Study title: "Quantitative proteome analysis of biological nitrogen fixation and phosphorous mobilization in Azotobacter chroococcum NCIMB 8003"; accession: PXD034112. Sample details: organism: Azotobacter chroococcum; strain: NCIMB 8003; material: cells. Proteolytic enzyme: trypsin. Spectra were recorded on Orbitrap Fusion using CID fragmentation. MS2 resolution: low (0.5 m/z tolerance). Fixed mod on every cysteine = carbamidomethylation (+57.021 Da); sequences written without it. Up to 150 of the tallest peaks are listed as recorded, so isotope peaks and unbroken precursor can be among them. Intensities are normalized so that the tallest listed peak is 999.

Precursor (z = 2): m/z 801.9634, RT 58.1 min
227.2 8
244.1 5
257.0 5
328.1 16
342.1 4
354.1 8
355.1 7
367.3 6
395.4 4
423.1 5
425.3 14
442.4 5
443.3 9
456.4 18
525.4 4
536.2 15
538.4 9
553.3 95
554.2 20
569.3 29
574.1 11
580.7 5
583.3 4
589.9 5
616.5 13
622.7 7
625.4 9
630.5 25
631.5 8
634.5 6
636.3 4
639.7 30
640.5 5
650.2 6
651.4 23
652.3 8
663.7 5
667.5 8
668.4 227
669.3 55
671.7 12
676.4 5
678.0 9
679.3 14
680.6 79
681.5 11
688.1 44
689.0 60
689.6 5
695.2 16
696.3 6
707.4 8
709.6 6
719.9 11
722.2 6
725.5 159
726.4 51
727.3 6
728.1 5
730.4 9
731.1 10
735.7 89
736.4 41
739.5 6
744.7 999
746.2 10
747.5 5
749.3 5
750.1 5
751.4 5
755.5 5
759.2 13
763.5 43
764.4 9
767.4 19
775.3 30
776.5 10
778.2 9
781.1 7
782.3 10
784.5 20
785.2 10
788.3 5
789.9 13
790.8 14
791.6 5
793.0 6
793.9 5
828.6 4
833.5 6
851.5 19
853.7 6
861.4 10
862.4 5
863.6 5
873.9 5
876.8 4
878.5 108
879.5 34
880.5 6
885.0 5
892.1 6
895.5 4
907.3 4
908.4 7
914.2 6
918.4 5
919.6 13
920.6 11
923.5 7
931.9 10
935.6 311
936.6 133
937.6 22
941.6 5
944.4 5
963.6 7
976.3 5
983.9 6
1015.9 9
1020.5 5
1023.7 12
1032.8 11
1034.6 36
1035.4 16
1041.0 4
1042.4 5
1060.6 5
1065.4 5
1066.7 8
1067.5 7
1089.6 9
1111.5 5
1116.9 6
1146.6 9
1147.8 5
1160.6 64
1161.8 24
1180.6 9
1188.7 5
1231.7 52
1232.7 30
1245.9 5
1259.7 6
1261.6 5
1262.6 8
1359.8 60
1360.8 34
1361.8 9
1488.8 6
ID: VEINLRPLPGAAQQP
Match confidence: 0.99
Modified residues: none
Monoisotopic mass: 1601.8889 Da
Precursor error: +14.5 ppm
Intensity explained: 71%
Measured neutral mass: 1601.912 Da
Residues the ladder does not order: V1-E2, I3-L5, P7-L8, P9-A11
Interpreted peaks:
- 668.4: y7
- 878.5: y9
- 1034.6: y10
- 688.1: y13^2+
- 569.3: b5
- 725.5: b6
- 935.6: b8
- 1160.6: b11
- 1231.7: b12
- 1359.8: b13
- 680.6: b13^2+
- 744.7: b14^2+
- 553.3: y6-H2O
- 651.4: y7-NH3
- 763.5: y8-H2O
- 735.7: b14-H2O^2+ or b14-NH3^2+
- 652.3: y7-NH3 isotope
- 669.3: y7 isotope
- 726.4: b6 isotope
- 879.5: y9 isotope
- 936.6: b8 isotope
- 1035.4: y10 isotope
- 1161.8: b11 isotope
- 1232.7: b12 isotope
- 1360.8: b13 isotope